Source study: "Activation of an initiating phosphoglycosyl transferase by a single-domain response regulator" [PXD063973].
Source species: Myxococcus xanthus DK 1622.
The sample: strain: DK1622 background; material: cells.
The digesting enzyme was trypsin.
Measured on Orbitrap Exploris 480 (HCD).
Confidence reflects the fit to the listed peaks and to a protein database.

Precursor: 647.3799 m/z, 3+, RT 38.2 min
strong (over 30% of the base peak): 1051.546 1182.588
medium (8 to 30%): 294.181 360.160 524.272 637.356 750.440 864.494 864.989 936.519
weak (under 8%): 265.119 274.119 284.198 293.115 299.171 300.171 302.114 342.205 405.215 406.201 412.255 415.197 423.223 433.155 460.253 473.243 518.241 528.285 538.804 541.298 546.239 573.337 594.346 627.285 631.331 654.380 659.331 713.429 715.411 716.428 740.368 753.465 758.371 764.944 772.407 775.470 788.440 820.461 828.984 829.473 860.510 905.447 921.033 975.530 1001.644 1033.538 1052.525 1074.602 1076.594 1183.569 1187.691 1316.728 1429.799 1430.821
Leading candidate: VLAQVLEIVDQC(cam)IALKK [0.90]
Modifications: carbamidomethylation on C12
Chemical formula: C87H154N22O25S
Monoisotopic mass: 1939.1176 Da
Mass error: +0.1 ppm
Explained intensity: 14%
Bond coverage: 10 of 16
Protein: Aminopeptidase (MXAN_7158, Q1CWF2)
Organism: Myxococcus xanthus
Measured neutral mass: 1939.118 Da
Stretches of unproven order: Q11-K17
Peak assignments: 860.510 = y7; 975.530 = y8; 1074.602 = y9; 1187.691 = y10; 594.346 = y10++; 1316.728 = y11; 1429.799 = y12; 715.411 = y12++; 764.944 = y13++; 828.984 = y14++; 864.494 = y15++; 921.033 = y16++; 284.198 = b3; 412.255 = b4; 753.465 = b7; 820.461 = y14-NH3++; 864.989 = y15++ M+1
Probable co-eluting peptide: IMDWLITEFK (2+), giving 294.181 = y2; 360.160 = b3; 423.223 = y3; 524.272 = y4; 546.239 = b4; 637.356 = y5; 750.440 = y6; 772.407 = b6; 936.519 = y7; 1051.546 = y8; 1182.588 = y9